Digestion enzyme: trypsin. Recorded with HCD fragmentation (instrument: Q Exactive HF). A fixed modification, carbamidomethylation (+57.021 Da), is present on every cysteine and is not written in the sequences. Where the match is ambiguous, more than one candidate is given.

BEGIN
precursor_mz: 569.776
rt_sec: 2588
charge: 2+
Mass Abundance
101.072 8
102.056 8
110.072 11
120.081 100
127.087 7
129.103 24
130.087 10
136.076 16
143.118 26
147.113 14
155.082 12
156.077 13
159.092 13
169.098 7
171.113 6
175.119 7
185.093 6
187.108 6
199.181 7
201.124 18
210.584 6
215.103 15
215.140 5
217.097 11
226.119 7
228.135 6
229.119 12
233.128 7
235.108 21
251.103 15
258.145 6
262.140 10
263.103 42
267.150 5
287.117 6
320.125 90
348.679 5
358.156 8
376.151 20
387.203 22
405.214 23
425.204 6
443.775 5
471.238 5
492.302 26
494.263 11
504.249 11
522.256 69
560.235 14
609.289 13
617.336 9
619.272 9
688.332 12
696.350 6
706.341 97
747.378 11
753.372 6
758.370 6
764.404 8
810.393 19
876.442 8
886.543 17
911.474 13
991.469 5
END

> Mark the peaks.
{"immonium F": 120.081, "y1-18": 129.103, "y1-17": 130.087, "immonium Y": 136.076, "int GI-28": 143.118, "y1": 147.113, "int GI": 171.113, "int PS": 185.093, "a2": 235.108, "y2": 262.140, "b2": 263.103, "b3": 320.125, "int PYD": 376.151, "y3": 425.204, "y4-18": 504.249, "y4": 522.256, "int PSPYD": 560.235, "y5": 609.289, "y6-18": 688.332, "y6": 706.341, "y8": 876.442, "y9": 991.469}

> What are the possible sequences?
FDGIPSPYDK, probability 99%

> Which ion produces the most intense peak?
The m/z 120.081 peak is immonium F, meaning the immonium ion of phenylalanine.